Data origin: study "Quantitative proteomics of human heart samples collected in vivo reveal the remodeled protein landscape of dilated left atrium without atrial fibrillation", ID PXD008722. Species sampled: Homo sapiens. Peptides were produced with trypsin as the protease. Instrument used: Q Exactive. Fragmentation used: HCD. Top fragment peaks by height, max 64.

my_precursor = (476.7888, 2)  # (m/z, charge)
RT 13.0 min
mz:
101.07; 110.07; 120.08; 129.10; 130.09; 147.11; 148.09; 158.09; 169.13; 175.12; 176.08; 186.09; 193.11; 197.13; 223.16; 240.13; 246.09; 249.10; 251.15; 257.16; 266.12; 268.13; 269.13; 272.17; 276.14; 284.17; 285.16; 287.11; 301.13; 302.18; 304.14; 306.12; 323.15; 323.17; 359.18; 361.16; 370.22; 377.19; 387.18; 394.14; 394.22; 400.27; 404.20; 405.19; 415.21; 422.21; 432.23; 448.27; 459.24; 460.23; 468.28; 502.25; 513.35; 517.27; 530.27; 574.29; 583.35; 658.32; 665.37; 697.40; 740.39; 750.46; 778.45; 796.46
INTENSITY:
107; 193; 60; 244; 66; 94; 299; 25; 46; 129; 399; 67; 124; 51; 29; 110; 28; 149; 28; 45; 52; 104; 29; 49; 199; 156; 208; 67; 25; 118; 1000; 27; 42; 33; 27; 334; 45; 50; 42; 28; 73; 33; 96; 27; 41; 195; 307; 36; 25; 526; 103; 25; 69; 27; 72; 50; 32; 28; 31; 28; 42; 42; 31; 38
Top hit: RVNPPTLR
Certainty: highly likely, 90%
Monoisotopic mass: 951.5614 Da | Precursor mass error: +1.7 ppm | Matched intensity: 7% | Backbone bonds with an ion: 5 of 7 | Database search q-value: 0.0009 | Protein: Inverted formin-2 (INF2, Q27J81) | Protein positions: 556-563 | Organism: Homo sapiens | Neutral mass: 951.563 Da | Residues the ladder does not order: P4-T6
Peak assignments: y1-NH3 at 158.09, y1 at 175.12, b3 at 370.22, precursor-NH3²⁺ at 468.28, y5 at 583.35, b6 at 665.37, y6 at 697.40, a7 at 750.46, b7 at 778.45, y7 at 796.46